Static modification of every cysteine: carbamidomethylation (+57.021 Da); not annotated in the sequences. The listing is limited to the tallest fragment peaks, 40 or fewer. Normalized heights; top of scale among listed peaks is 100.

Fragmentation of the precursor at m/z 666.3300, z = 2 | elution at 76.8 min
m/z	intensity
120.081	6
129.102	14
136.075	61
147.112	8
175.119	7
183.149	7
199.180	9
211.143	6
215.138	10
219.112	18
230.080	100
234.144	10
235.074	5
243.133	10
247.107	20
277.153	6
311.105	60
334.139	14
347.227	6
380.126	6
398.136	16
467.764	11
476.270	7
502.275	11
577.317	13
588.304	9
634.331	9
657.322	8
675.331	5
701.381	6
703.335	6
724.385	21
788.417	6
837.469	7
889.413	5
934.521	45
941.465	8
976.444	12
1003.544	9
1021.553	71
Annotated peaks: 147.112 y1 +K, 234.144 y2 +S, 347.227 y3 +L, 476.270 y4 +E, 577.317 y5 +T, 724.385 y6 +F, 837.469 y7 +I, 934.521 y8 +P, 467.764 y8++, 1021.553 y9 +S, 311.105 b2 +YM(ox), 398.136 b3 +S, 129.102 y1-H2O, 1003.544 y9-H2O, 502.275 y9-H2O++, 247.107 b2-CH4SO, 334.139 b3-CH4SO, 380.126 b3-H2O, 634.331 precursor-CH4SO++, 657.322 precursor-H2O++, 183.149 internal PI-CO, 211.143 internal PI, 215.138 internal EL-CO, 235.074 internal M(ox)S, 243.133 internal EL, 588.304 internal PIFTE, 701.381 internal PIFTEL, 120.081 F immonium, 136.075 Y immonium
Putative peptide: YM(ox)SPIFTELSK
Assignment confidence: near certain
Molecular formula: C61H94N12O19S
Theoretical neutral mass: 1330.6479 Da
Precursor error: -1.8 ppm
Intensity explained: 73%
Bond coverage: 9 of 10
From protein: Thioredoxin domain-containing protein (AXG93_4905s1230, A0A176VJ31)
Precursor neutral mass: 1330.645 Da
Order taken from the database: Y1-M2

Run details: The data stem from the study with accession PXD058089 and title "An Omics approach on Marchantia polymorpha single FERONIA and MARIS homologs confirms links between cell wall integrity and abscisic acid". The sample was prepared from Marchantia polymorpha. Sample conditions: run type: fraction series; material: thallus with rhizoids; pooled conditions: Tak-1, Tak-2, Mpfer-1, Mpmri-1; extract: strong cation exchange fractionation; fraction: SCX fraction 7. Proteins were digested with trypsin. Mass spectrometer Q Exactive Plus, fragmentation HCD.